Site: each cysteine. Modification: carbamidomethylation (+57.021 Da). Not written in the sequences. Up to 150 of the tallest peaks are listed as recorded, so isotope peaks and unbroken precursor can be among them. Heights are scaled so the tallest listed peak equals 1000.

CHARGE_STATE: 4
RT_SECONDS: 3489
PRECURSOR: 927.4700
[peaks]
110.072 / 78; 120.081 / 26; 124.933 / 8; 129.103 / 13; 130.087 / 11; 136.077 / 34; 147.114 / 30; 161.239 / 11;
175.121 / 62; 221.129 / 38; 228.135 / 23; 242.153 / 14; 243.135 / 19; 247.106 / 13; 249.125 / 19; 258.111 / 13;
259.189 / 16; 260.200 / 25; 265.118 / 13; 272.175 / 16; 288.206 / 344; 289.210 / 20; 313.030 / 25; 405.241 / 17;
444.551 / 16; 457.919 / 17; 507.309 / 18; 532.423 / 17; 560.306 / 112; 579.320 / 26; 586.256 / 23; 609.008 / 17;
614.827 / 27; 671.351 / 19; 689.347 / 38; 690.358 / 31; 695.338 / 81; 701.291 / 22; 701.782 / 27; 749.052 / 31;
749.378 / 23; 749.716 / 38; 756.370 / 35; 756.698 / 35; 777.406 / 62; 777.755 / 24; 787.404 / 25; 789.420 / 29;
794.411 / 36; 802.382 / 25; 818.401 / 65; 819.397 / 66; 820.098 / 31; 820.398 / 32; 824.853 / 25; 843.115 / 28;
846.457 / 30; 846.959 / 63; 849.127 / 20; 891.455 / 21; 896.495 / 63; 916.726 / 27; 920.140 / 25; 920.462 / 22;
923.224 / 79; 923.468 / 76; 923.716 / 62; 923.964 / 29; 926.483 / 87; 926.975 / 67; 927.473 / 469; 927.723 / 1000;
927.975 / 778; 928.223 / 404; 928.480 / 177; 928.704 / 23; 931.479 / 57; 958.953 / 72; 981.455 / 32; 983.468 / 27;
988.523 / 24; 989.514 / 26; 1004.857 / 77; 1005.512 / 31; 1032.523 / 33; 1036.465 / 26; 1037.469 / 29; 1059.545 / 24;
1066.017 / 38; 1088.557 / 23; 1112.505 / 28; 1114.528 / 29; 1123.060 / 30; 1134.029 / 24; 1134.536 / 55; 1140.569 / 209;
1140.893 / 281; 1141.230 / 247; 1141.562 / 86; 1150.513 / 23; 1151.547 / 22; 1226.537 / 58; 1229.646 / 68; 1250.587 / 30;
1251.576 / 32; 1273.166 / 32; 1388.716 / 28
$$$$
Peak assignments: 175.121 [y1], 288.206 [y2], 695.338 [y5], 794.411 [y6], 931.479 [y7], 1032.523 [y8], 1250.587 [y10], 958.953 [y16²⁺], 1134.029 [y19²⁺], 756.370 [y19³⁺], 579.320 [b11²⁺], 614.827 [b12²⁺], 789.420 [b15²⁺], 846.457 [b16²⁺], 1123.060 [b21²⁺], 749.052 [b21³⁺], 1388.716 [b26²⁺], 1004.857 [b28³⁺], 1140.569 [b31³⁺], 1114.528 [b21-NH3²⁺], 923.224 [p-NH3⁴⁺], 927.473 [p⁴⁺], 228.135 [int(LN)], 110.072 [immonium H], 120.081 [immonium F], 136.077 [immonium Y], 289.210 [y2 isotope], 756.698 [y19³⁺ isotope], 923.468 [p-NH3⁴⁺ isotope], 923.716 [p-NH3⁴⁺ 2nd isotope], 923.964 [p-NH3⁴⁺ 3rd isotope], 927.723 [p⁴⁺ isotope], 927.975 [p⁴⁺ 2nd isotope], 928.223 [p⁴⁺ 3rd isotope], 1134.536 [y19²⁺ isotope]
Likeliest peptide: VLNAQRAGFEAAIVHNVHSDDLVSMTHVYEDLR (90%)
Theoretical neutral mass: 3705.8322 Da
Precursor error: +5.0 ppm
Intensity explained: 61%
Taxon: Homo sapiens
Neutral mass: 3705.851 Da

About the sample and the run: Derived from Homo sapiens. The peptides come from proteins digested with trypsin. The technique used to fragment the peptides was HCD.